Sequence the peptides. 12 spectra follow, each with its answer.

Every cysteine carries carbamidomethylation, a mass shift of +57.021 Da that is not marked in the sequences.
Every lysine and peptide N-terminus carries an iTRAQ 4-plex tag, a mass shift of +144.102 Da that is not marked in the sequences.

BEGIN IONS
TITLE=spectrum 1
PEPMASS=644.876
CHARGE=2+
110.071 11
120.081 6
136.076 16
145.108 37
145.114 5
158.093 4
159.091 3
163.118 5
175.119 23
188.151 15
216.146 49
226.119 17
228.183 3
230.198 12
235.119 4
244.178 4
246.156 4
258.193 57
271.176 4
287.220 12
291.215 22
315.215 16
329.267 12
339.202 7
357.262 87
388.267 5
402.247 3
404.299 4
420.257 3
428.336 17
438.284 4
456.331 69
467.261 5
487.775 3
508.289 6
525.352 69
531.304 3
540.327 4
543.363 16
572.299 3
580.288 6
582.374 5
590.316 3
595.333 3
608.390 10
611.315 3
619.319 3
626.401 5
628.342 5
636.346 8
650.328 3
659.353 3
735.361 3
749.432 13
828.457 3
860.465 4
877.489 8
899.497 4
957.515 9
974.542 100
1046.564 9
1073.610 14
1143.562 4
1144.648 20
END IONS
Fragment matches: 136.076: imm. Y, 145.108: intact tag, 158.093: y1-NH3+, 175.119: y1+, 188.151: a1+, 216.146: b1+, 271.176: y2-NH3+, 287.220: a2+, 315.215: b2+, 339.202: internal PQL, 467.261: internal PQLQ, 487.775: y8++, 508.289: y4+, 540.327: b4+, 619.319: y5-NH3+, 636.346: y5+, 749.432: y6+, 860.465: y7-NH3+, 877.489: y7+, 957.515: y8-NH3+, 974.542: y8+, 1073.610: y9+
ID: AVPQLQGYLR, 0.99
Bonds covered: 7 of 9; Taxon: Mus musculus

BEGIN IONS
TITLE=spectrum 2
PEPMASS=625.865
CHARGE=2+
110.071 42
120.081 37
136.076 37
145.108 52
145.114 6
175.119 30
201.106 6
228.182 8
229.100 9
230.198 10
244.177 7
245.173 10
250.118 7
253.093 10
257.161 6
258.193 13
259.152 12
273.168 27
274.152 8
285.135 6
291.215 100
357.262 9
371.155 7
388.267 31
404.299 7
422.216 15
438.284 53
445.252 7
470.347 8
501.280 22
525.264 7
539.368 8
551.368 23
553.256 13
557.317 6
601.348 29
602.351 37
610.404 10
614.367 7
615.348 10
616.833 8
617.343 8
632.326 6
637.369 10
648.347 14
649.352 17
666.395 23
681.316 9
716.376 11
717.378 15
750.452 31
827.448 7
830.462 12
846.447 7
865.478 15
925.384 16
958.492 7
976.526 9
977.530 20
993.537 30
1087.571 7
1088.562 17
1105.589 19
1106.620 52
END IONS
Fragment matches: 136.076: imm. Y, 145.108: intact tag, 175.119: y1+, 230.198: a1+, 257.161: y2-NH3+, 258.193: b1+, 501.280: b3+, 614.367: b4+, 637.369: y5+, 750.452: y6+, 846.447: b6-H2O+, 865.478: y7+, 993.537: y8+
ID: LQDLYSIVR, 0.99
Bonds covered: 5 of 8; Taxon: Mus musculus

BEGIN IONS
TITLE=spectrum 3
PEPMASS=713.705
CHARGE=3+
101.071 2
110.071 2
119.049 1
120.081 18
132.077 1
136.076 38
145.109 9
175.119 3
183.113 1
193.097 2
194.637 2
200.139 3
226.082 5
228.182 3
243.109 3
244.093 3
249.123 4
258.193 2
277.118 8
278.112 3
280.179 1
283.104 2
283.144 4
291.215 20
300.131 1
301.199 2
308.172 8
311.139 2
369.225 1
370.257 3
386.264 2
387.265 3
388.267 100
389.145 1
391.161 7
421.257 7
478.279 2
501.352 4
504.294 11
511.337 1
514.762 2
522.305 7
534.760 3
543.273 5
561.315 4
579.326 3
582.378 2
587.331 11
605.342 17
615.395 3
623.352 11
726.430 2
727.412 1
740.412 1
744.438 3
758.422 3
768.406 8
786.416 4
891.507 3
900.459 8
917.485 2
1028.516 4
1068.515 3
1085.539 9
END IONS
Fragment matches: 101.071: imm. Q, 120.081: imm. F, 136.076: imm. Y, 145.109: intact tag, 194.637: y2++, 226.082: internal EN-H2O, 243.109: internal NQ, 244.093: internal EN, 249.123: internal FE-CO, 277.118: internal FE, 278.112: internal YN, 280.179: a1+, 283.144: internal YF-CO, 291.215: y1+, 300.131: internal NQG, 308.172: b1+, 311.139: internal YF, 370.257: y2-H2O+, 388.267: y2+, 391.161: internal FEN, 421.257: b2+, 501.352: y3+, 504.294: b3-H2O+, 522.305: b3+, 605.342: b4-H2O+, 615.395: y4+, 623.352: b4+, 726.430: y5-H2O+, 727.412: y5-NH3+, 744.438: y5+, 758.422: a5+, 768.406: b5-H2O+, 786.416: b5+, 891.507: y6+, 900.459: b6+, 1028.516: b7+, 1068.515: b8-NH3+, 1085.539: b8+
ID: YLTTYNQGYFENIPK, 0.99
Bonds covered: 14 of 14; Taxon: Mus musculus

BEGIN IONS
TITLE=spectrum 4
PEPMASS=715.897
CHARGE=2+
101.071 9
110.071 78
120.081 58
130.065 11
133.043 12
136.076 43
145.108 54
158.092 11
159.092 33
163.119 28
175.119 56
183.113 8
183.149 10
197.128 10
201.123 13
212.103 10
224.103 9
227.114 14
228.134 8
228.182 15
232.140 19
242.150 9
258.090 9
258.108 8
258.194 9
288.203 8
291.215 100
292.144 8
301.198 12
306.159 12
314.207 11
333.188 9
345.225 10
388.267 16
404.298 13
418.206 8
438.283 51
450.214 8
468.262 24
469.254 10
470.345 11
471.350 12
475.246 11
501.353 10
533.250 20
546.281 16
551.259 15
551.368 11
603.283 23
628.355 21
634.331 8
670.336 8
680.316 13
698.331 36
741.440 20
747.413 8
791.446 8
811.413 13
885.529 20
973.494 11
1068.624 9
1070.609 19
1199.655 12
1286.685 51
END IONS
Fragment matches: 101.071: imm. Q, 145.108: intact tag, 158.092: y1-NH3+, 159.092: imm. W, 175.119: y1+, 232.140: b1+, 333.188: a2+, 345.225: y3+, 418.206: b3+, 603.283: b5+, 885.529: y8+, 973.494: b8+, 1070.609: y10+, 1199.655: b10+
ID: SEGQGIWALLGR, 0.99
Bonds covered: 9 of 11; Taxon: Mus musculus

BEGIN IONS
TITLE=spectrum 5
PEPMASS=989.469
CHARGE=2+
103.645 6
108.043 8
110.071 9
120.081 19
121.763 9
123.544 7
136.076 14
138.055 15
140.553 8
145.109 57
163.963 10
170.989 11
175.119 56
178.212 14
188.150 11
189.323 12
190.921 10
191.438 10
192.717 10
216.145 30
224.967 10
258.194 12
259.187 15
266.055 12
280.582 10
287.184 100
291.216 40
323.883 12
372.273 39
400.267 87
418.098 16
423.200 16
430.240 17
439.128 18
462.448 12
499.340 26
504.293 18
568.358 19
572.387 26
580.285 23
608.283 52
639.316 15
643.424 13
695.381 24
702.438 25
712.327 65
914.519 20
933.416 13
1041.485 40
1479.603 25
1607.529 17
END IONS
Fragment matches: 120.081: imm. F, 136.076: imm. Y, 145.109: intact tag, 175.119: y1+, 188.150: a1+, 216.145: b1+, 259.187: a2+, 287.184: b2+, 372.273: a3+, 400.267: b3+, 439.128: internal CYD, 499.340: b4+, 712.327: y6+, 1041.485: y9+, 1479.603: y12+
ID: AAIVCYDLTDSSSFER, 0.90
Bonds covered: 7 of 15; Taxon: Mus musculus

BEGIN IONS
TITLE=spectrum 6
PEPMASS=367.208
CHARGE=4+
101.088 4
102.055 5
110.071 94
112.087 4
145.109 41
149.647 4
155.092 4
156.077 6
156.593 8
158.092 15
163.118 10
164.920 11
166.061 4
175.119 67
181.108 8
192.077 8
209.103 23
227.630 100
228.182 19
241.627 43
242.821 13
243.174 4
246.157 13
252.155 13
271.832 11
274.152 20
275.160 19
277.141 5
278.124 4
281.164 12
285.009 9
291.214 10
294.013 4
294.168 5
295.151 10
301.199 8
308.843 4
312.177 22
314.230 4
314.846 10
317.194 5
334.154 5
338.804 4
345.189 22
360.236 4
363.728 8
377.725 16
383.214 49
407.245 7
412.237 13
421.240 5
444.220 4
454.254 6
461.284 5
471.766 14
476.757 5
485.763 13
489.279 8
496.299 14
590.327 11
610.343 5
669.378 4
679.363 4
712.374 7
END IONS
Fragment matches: 102.055: imm. E, 110.071: imm. H, 112.087: imm. R-NH3, 145.109: intact tag, 156.593: y2++, 158.092: y1-NH3+, 175.119: y1+, 181.108: internal AH-CO, 209.103: internal AH, 241.627: b3++, 246.157: a1+, 252.155: b4+++, 274.152: b1+, 281.164: b5+++, 294.168: y2-H2O+, 295.151: y2-NH3+, 312.177: y2+, 317.194: a2+, 345.189: b2+, 360.236: internal KS, 377.725: b4++, 383.214: y3+, 412.237: b5-H2O++, 421.240: b5++, 454.254: a3+, 476.757: b6-H2O++, 485.763: b6++, 489.279: parent+++, 496.299: y4+, 712.374: y6+
ID: EAHKSEIAHR, 0.99
Bonds covered: 9 of 9; Taxon: Mus musculus

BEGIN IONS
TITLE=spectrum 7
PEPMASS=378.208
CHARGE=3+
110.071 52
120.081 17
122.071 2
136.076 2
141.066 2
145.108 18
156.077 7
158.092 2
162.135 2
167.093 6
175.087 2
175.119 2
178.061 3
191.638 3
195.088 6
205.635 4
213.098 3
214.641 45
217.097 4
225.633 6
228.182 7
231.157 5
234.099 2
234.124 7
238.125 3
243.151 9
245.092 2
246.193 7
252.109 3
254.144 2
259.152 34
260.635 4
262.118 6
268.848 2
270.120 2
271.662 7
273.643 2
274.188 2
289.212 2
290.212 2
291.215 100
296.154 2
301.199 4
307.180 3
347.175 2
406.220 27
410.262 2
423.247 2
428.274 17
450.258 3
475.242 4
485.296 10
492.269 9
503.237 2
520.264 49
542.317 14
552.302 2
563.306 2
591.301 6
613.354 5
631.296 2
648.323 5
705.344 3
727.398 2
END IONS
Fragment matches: 110.071: imm. H, 120.081: imm. F, 145.108: intact tag, 167.093: internal GH-CO, 195.088: internal GH, 214.641: y2++, 231.157: a1+, 234.124: internal FN-CO, 243.151: y3++, 252.109: internal GGH, 259.152: b1+, 262.118: internal FN, 271.662: y4++, 274.188: y1-NH3+, 291.215: y1+, 307.180: y5++, 406.220: b2+, 410.262: y2-H2O+, 428.274: y2+, 485.296: y3+, 492.269: a3+, 503.237: b3-NH3+, 520.264: b3+, 542.317: y4+, 563.306: a4+, 591.301: b4+, 613.354: y5+, 631.296: b5-NH3+, 648.323: b5+, 705.344: b6+, 727.398: y6+
ID: NFNAGGHK, 0.99
Bonds covered: 7 of 7; Taxon: Mus musculus

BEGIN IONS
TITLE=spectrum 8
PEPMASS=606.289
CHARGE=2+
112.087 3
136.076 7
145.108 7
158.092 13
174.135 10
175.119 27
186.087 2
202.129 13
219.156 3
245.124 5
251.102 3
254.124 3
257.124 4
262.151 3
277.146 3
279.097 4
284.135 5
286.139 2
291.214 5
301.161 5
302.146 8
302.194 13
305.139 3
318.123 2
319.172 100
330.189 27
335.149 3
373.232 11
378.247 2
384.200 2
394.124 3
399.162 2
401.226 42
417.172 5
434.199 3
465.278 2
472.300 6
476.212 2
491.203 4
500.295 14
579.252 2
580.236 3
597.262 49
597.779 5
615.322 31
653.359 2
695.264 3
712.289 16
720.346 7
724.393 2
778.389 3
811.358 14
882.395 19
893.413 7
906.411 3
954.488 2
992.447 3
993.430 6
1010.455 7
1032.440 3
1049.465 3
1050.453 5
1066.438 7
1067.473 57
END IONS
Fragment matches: 112.087: imm. R-NH3, 136.076: imm. Y, 145.108: intact tag, 158.092: y1-NH3+, 174.135: a1+, 175.119: y1+, 202.129: b1+, 245.124: y2-NH3+, 251.102: internal DY-CO, 262.151: y2+, 279.097: internal DY, 286.139: internal AVD, 301.161: y3-H2O+, 302.146: y3-NH3+, 302.194: a2+, 319.172: y3+, 330.189: b2+, 373.232: a3+, 384.200: b3-NH3+, 394.124: internal DYD, 401.226: b3+, 417.172: y4-NH3+, 434.199: y4+, 472.300: a4+, 500.295: b4+, 579.252: y5-H2O+, 580.236: y5-NH3+, 597.262: y5+, 597.779: parent-NH3++, 615.322: b5+, 695.264: y6-NH3+, 712.289: y6+, 778.389: b6+, 811.358: y7+, 882.395: y8+, 893.413: b7+, 992.447: y9-H2O+, 993.430: y9-NH3+, 1010.455: y9+
ID: GQAVDYDGSR, 0.99
Bonds covered: 9 of 9; Taxon: Mus musculus

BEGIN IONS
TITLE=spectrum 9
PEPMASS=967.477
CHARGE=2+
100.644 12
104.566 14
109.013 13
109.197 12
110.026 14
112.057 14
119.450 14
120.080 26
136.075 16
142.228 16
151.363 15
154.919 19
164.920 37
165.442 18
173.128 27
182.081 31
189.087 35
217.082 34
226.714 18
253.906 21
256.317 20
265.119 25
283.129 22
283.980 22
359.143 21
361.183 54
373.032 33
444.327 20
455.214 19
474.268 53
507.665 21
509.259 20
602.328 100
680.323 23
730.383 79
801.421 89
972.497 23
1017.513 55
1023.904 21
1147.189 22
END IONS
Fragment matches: 120.080: imm. F, 136.075: imm. Y, 182.081: y1+, 189.087: internal TS, 217.082: internal TD, 265.119: y2-H2O+, 283.129: y2+, 361.183: b2+, 474.268: b3+, 602.328: b4+, 730.383: b5+, 801.421: b6+, 1017.513: b8-H2O+
ID: SELQQAFSVTSLTDTY, 0.90
Bonds covered: 7 of 15; Taxon: Mus musculus

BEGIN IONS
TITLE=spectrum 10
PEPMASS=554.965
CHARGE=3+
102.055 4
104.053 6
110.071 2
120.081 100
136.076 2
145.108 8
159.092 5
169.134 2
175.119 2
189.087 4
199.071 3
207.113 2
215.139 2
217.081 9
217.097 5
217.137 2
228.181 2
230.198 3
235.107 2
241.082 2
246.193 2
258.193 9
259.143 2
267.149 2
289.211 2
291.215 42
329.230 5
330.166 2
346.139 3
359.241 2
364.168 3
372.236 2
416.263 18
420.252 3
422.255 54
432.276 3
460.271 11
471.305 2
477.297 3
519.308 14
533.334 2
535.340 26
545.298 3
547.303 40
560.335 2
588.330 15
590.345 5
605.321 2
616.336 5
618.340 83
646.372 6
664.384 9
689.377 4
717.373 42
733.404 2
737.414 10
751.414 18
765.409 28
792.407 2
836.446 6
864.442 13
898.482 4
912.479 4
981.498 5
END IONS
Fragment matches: 102.055: imm. E, 104.053: imm. M, 120.081: imm. F, 145.108: intact tag, 189.087: internal SE-CO, 199.071: internal SE-H2O, 207.113: internal FS-CO, 217.081: internal SE, 217.097: internal FS-H2O, 230.198: a1+, 235.107: internal FS, 258.193: b1+, 291.215: y1+, 330.166: internal SEL, 359.241: b2+, 416.263: b3+, 422.255: y2+, 519.308: a4+, 535.340: y3+, 547.303: b4+, 590.345: a5+, 618.340: b5+, 646.372: y4-H2O+, 664.384: y4+, 733.404: y5-H2O+, 737.414: a6+, 751.414: y5+, 765.409: b6+, 898.482: y6+, 912.479: b7+, 981.498: b8-H2O+
ID: ITGMAFFSELMK, 0.99
Bonds covered: 11 of 11; Taxon: Mus musculus

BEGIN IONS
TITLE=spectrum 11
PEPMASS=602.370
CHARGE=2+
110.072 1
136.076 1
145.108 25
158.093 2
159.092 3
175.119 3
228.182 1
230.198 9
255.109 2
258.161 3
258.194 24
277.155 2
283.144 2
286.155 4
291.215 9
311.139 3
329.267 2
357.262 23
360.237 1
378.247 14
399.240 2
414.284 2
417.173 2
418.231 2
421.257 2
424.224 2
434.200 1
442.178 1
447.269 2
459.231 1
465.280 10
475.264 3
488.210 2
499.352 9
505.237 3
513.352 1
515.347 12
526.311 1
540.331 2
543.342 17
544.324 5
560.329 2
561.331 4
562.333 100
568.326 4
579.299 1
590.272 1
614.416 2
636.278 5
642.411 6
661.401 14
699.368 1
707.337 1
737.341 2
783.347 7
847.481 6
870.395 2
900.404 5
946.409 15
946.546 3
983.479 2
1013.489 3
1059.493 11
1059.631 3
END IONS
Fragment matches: 145.108: intact tag, 159.092: imm. W, 230.198: a1+, 258.161: internal VW-CO, 258.194: b1+, 286.155: internal VW, 291.215: y1+, 329.267: a2+, 357.262: b2+, 360.237: y2-H2O+, 378.247: y2+, 447.269: y3-H2O+, 465.280: y3+, 515.347: a3+, 543.342: b3+, 544.324: y4-H2O+, 562.333: y4+, 614.416: a4+, 642.411: b4+, 661.401: y5+, 847.481: y6+, 946.546: y7+
ID: LVWVPSSK, 0.99
Bonds covered: 7 of 7; Taxon: Mus musculus

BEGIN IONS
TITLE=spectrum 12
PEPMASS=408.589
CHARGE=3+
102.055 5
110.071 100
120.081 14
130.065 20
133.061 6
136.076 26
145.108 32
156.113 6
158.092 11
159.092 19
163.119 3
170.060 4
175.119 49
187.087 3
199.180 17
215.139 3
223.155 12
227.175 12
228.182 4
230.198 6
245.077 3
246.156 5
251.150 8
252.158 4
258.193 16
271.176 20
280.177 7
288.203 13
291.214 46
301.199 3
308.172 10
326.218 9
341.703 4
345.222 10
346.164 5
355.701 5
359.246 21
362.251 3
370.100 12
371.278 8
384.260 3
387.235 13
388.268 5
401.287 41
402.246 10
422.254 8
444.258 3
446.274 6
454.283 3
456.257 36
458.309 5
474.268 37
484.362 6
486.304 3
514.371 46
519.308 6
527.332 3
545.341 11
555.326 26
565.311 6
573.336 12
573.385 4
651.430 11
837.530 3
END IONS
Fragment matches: 102.055: imm. E, 110.071: imm. H, 145.108: intact tag, 158.092: y1-NH3+, 175.119: y1+, 199.180: internal II-CO, 223.155: internal HI-CO, 227.175: internal II, 230.198: a1+, 251.150: internal HI, 258.193: b1+, 271.176: y2-NH3+, 288.203: y2+, 326.218: y5++, 355.701: b5++, 384.260: y3-NH3+, 387.235: b2+, 401.287: y3+, 446.274: a3+, 456.257: b3-H2O+, 474.268: b3+, 514.371: y4+, 545.341: a4+, 555.326: b4-H2O+, 573.336: b4+, 651.430: y5+, 837.530: y7+
ID: LESVHIILR, 0.99
Bonds covered: 8 of 8; Taxon: Mus musculus

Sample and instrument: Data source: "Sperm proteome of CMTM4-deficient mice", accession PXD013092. The sample was taken from Mus musculus. The sample: material: sperm; itraq mix: Cmtm4 knockout and wild type. Enzymatic digestion was performed using trypsin. MS instrument: Q Exactive.